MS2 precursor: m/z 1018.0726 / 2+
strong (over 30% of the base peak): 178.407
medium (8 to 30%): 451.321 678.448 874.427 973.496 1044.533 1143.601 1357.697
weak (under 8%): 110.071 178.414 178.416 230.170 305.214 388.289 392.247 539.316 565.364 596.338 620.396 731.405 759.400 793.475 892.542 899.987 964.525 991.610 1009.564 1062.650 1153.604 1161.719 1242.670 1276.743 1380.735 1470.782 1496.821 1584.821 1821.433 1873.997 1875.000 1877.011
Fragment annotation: 451.321 -> y1, 565.364 -> y2, 678.448 -> y3, 793.475 -> y4, 892.542 -> y5, 991.610 -> y6, 1062.650 -> y7, 1161.719 -> y8, 1276.743 -> y9, 1496.821 -> y11, 392.247 -> b1, 539.316 -> b2, 596.338 -> b3, 759.400 -> b4, 874.427 -> b5, 973.496 -> b6, 1044.533 -> b7, 1143.601 -> b8, 1242.670 -> b9, 1357.697 -> b10, 1470.782 -> b11, 1584.821 -> b12, 731.405 -> a4, 1009.564 -> precursor-NH3²⁺, 305.214 -> tag ion
Likeliest peptide: (+304.21)-SFGYDVAVVDLNK(+304.21), 0.99
Mods: a TMTpro tag on the N-terminus and a TMTpro tag on K13; Chemical formula: C81[13C]14H149N17[15N]4O27; Calculated mass: 2034.1283 Da; Matched intensity: 50%; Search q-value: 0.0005; From protein: Integrin alpha-6 (ITGA6, P23229); Residues: 354-366; Residues the ladder does not order: none

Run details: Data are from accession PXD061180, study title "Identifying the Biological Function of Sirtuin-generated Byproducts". This one is from Homo sapiens. The digestion used trypsin. Which instrument and fragmentation? Orbitrap Fusion Lumos and HCD.